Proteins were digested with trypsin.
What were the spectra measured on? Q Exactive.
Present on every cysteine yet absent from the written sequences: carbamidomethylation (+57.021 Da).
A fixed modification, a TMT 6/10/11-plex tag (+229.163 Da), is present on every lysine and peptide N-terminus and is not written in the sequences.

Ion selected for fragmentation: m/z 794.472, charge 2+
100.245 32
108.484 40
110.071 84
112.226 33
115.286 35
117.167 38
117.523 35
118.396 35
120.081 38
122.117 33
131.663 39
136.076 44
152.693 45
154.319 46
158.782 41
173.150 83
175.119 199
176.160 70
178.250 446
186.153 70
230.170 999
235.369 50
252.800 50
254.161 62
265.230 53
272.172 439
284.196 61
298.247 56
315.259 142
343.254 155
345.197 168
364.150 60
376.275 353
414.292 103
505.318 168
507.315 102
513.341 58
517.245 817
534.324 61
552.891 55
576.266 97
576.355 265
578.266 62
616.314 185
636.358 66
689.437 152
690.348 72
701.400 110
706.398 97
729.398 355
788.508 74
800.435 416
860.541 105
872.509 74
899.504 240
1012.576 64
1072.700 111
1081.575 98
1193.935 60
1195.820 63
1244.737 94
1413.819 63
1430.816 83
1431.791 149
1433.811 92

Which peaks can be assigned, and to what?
{"intact tag": 230.170, "internal-VLA": 284.196, "b(1)": 345.197, "y(1)": 376.275, "y(2)": 505.318, "b(3)": 517.245, "y(3)": 576.355, "b(4)": 616.314, "y(4)": 689.437, "a(5)": 701.400, "b(5)": 729.398, "y(5)": 788.508, "b(6)": 800.435, "b(7)": 899.504}

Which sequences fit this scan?
DGDVLAVIAEK
How sure: 0.99